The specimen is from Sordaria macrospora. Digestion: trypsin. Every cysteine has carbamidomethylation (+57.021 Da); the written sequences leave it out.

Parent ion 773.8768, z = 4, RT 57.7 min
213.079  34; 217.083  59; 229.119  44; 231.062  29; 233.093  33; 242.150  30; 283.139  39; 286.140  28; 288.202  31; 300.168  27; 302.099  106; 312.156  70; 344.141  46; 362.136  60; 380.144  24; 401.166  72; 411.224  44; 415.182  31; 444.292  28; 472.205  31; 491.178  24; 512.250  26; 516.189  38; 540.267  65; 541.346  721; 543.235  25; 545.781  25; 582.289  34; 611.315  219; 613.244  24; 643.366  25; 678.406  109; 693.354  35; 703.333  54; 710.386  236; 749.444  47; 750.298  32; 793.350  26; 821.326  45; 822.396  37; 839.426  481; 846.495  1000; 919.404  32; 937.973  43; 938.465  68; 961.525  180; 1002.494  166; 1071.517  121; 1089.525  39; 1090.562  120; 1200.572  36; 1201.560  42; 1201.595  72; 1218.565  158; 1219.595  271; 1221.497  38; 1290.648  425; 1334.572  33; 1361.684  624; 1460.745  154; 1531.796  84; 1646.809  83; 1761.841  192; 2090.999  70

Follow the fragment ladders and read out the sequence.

Precursor m/z 773.8768, charge 4+, neutral mass 3091.478 Da.

y ions in order from the C-terminus, measured from water plus a proton (19.018):
y2 288.202: +269.184 = a gap, perhaps L/I + R
y ion 444.292: +156.090 = a gap, perhaps R, or G + V
y ion 541.346: +97.054 = P
y ion 678.406: +137.060 = H
y ion 749.444: +71.038 = A
y ion 846.495: +97.051 = P
y ion 961.525: +115.030 = D
y ion 1090.562: +129.037 = E
y ion 1219.595: +129.033 = E
y ion 1290.648: +71.053 = A
y ion 1361.684: +71.036 = A
y ion 1460.745: +99.061 = V
y ion 1531.796: +71.051 = A
y ion 1646.809: +115.013 = D
y ion 1761.841: +115.032 = D
y ion 2090.999: +329.158 = residues not identified by this step
Remaining mass between the last y ion and MH+: 1001.49 = residues not identified by this step

b ladder as read from the N-terminus, with a proton (1.007) as the base:
b ion 300.168: +299.161 = a gap, perhaps L/I + W
b ion 512.250: +212.082 = a gap, perhaps D + P
b ion 611.315: +99.065 = V
b ion 710.386: +99.071 = V
b ion 839.426: +129.040 = E
b ion 1002.494: +163.068 = Y
b ion 1089.525: +87.031 = S
b ion 1218.565: +129.040 = E

Given the precursor mass, the b ion at 1218.565 and the y ion at 1761.841 break bonds that are 113.09 apart: L/I

Reading, N- to C-terminus: [299.161][212.082]VVEYSELDDAVAAEEDPAHP[156.090][269.184] (unresolved stretches are given as masses). Read L as L or I.

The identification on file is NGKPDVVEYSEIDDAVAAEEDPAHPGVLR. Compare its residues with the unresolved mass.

Gap 299.161 -> NGK (299.159)
Gap 212.082 -> PD (212.080)
Gap 156.090 -> GV (156.090)
Gap 269.184 -> LR (269.185)
The peptide's calculated mass is 3091.473 Da.

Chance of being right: 99%
Assigned peaks: 846.50 y8+; 541.35 y5+; 1361.68 y13+; 839.43 b8+; 1290.65 y12+; 1219.60 y11+; 710.39 b7+; 611.32 b6+; 1761.84 y17+; 961.53 y9+; 1002.49 b9+; 1218.57 b11+; 1460.75 y14+; 1071.52 b10-H2O+; 1090.56 y10+; 678.41 y6+; 302.10 DDA internal; 1531.80 y15+; 1646.81 y16+; 1201.60 y11-H2O+; 401.17 DDAV internal; 2091.00 y20+; 312.16 PDV internal; 540.27 PDVVE internal; 362.14 EYS-H2O internal; 217.08 SE internal; 703.33 PDVVEY internal; 749.44 y7+; 229.12 VE internal; 411.22 PDVV internal; 937.97 y18++; 283.14 b3-NH3+; 1089.53 b10+; 822.40 b8-NH3+; 1200.57 b11-H2O+; 693.35 b7-NH3+; 288.20 y2+; 415.18 IDDA internal; 242.15 AVA internal; 231.06 DD internal; 444.29 y4+; 286.14 DAV internal; 300.17 b3+; 512.25 b5+; 545.78 y10++; 380.14 EYS internal